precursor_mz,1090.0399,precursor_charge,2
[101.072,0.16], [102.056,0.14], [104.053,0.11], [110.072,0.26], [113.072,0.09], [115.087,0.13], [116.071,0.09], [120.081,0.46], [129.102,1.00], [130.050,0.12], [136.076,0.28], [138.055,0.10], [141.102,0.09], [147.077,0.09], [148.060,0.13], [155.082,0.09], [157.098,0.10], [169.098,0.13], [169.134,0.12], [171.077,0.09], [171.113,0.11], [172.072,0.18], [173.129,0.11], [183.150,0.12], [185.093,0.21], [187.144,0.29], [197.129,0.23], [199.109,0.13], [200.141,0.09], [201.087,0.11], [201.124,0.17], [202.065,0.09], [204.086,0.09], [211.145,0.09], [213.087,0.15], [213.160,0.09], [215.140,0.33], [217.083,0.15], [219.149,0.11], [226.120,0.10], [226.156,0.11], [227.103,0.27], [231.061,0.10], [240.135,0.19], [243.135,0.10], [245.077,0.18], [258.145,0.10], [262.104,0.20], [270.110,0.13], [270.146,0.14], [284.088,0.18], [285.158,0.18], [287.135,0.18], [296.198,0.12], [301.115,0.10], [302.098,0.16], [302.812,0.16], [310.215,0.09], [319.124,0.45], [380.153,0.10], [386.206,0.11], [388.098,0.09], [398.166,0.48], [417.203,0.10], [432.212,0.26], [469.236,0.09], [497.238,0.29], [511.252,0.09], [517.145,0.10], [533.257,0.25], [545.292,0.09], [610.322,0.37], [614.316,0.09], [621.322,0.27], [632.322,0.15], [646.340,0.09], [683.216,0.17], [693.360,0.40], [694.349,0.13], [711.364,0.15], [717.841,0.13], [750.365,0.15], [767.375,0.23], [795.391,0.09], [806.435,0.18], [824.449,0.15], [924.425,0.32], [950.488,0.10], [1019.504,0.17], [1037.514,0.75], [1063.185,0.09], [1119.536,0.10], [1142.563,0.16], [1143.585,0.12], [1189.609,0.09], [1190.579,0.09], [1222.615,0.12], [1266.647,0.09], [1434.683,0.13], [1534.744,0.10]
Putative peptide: SSLEKSYELPDGQVITIGNE
Confidence in the match: 0.99
Other possibilities: none
Mods: none
Monoisotopic mass: 2178.0692 Da
Share of listed intensity explained: 40%
Bonds covered: 13 of 19
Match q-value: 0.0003
Residues the ladder does not order: S1-E4, P10-Q13
Fragment matches:
1037.51	b9
398.17	int. PDGQ
319.12	y3
610.32	int. PDGQVI
924.43	b8
497.24	int. PDGQV
136.08	immonium Y
432.21	y4
533.26	y5
767.38	b14++
262.10	y2
245.08	y2-NH3
285.16	int. GQV
1019.50	b9-H2O
1142.56	y11
101.07	immonium Q
302.10	y3-NH3
632.32	b6
270.15	b3-H2O
102.06	immonium E
148.06	y1
270.11	int. PDG
717.84	b13++
1434.68	b13
130.05	y1-H2O
386.21	int. TIGN
301.12	y3-H2O
417.20	b4
950.49	b18-H2O++
646.34	y6
147.08	a2
795.39	b7
614.32	b6-H2O
545.29	b5

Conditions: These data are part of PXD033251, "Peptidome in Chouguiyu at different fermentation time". The sample comes from Siniperca chuatsi. The study profiles the peptidome of Chouguiyu, a traditional fermented mandarin fish, after 0, 4 and 8 days of fermentation, with three samples per time point. It aims to identify ACE inhibitory peptides, their precursor proteins, and the microbes whose proteases may form them. Sample conditions: material: fermented fish (Chouguiyu); treatment: spontaneous fermentation; time: 8 days fermentation; extract: peptide extract (0.01 M HCl, ethanol deproteinised). These peptides were analyzed without prior protease digestion. Instrument = Q Exactive HF; fragmentation = HCD.